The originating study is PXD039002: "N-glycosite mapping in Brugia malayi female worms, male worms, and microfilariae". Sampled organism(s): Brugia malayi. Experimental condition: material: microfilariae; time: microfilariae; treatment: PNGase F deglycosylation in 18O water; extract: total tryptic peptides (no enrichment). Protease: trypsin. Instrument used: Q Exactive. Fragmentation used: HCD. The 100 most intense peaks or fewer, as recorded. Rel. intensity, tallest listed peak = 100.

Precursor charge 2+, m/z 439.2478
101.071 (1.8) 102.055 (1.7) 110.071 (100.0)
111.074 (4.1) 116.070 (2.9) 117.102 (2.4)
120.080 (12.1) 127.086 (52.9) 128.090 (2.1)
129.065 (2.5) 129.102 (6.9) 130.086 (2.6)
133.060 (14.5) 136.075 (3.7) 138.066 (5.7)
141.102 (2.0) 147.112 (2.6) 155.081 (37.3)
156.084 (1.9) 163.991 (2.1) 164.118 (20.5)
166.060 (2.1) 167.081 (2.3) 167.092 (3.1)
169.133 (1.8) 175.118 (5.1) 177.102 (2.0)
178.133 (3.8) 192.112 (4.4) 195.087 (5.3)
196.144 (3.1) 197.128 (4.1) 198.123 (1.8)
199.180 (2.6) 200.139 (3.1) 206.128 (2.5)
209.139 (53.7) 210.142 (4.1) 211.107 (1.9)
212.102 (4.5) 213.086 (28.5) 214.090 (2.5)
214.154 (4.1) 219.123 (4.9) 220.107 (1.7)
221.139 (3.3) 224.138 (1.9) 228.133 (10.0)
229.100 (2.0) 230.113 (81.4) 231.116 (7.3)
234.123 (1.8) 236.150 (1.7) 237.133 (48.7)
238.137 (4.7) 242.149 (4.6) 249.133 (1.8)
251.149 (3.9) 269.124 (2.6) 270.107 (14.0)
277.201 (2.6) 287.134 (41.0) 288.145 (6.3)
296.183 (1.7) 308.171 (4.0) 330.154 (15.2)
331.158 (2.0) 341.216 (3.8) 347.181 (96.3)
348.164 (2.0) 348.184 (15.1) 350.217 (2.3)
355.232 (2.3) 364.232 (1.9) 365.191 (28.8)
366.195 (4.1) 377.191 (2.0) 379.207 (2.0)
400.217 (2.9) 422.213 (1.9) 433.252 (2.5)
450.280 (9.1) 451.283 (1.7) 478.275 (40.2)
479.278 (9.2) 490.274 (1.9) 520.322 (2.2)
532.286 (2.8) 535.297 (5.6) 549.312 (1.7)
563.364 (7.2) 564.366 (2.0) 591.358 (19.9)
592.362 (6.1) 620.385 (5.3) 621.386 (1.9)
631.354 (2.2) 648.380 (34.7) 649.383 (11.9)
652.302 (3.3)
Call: HVQLLGPN (0.99)
Calculated monoisotopic mass: 876.4818 Da | Share of listed intensity explained: 81% | Observed mass: 876.481 Da | Specificity: one end was not made by the enzyme | Order not shown by the fragments: H1-V2
Assignments: y1 +N = 133.060, y2 +P = 230.113, y3 +G = 287.134, y4 +L = 400.217, b2 +HV = 237.133, b3 +Q = 365.191, b4 +L = 478.275, b5 +L = 591.358, b5++ = 296.183, b6 +G = 648.380, y2-H2O = 212.102, y2-NH3 = 213.086, y3-H2O = 269.124, y3-NH3 = 270.107, b2-H2O = 219.123, b3-H2O = 347.181, b3-NH3 = 348.164, b6-NH3 = 631.354, a2 = 209.139, a4 = 450.280, a5 = 563.364, a6 = 620.385, internal GP-CO = 127.086, internal GP = 155.081, internal VQ-CO = 200.139, internal QL-CO = 214.154, internal VQ = 228.133, internal QL = 242.149, internal VQL = 341.216, internal QLL = 355.232, imm Q = 101.071, imm H = 110.071, imm H M+1 = 111.074, internal GP-CO M+1 = 128.090, internal GP M+1 = 156.084, a2 M+1 = 210.142, y2-NH3 M+1 = 214.090, y2 M+1 = 231.116, b2 M+1 = 238.137, b3-H2O M+1 = 348.184, b3 M+1 = 366.195, a4 M+1 = 451.283, b4 M+1 = 479.278, a5 M+1 = 564.366, b5 M+1 = 592.362, a6 M+1 = 621.386, b6 M+1 = 649.383